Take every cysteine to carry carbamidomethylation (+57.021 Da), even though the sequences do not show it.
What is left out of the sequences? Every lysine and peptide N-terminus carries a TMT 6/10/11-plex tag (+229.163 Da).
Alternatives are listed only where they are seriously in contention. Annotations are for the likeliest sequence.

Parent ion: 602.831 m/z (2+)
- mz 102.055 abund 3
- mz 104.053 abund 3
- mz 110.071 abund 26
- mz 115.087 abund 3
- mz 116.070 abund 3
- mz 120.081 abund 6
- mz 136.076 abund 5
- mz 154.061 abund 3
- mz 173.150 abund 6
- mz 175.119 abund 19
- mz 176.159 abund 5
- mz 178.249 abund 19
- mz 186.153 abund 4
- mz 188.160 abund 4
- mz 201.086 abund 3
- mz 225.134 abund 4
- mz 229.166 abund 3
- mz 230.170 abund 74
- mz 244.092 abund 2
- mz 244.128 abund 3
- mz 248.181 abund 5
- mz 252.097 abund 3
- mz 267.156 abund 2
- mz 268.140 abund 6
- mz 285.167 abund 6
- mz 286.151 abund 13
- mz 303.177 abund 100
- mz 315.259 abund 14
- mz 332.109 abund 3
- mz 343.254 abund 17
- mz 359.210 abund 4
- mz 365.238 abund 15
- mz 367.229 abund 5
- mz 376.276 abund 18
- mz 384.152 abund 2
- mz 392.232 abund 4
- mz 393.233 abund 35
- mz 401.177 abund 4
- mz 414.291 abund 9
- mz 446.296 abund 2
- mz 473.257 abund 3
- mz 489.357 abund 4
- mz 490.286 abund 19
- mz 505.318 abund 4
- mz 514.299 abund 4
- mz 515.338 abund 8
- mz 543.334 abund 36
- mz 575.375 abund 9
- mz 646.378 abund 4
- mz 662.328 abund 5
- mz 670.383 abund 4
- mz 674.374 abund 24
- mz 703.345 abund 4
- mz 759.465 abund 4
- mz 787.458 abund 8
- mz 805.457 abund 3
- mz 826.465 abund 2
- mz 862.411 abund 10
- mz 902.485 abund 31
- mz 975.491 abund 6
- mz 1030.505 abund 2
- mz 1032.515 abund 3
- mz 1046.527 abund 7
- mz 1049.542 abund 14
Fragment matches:
102.055  imm E
104.053  imm M
175.119  y1
201.086  AE internal
230.170  whole tag
244.092  DQ internal
285.167  y2-H2O
286.151  y2-NH3
303.177  y2
315.259  a1
343.254  b1
401.177  y3-NH3
414.291  b2
515.338  a3
543.334  b3
646.378  a4
662.328  y5
674.374  b4
759.465  a5
787.458  b5
862.411  y7
902.485  b6
Peptide matches:
* LAEMLDQR - 99%
Molecular formula: C48[13C]4H90N13[15N]O16S
Cleavages seen: 7 of 7
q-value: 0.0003
Protein's organism: Homo sapiens
Stretches of unproven order: none

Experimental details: organism=Homo sapiens. Sample conditions: material: secretome (cell culture supernatant). Digestion of the proteins employed trypsin. Source instrument: Q Exactive.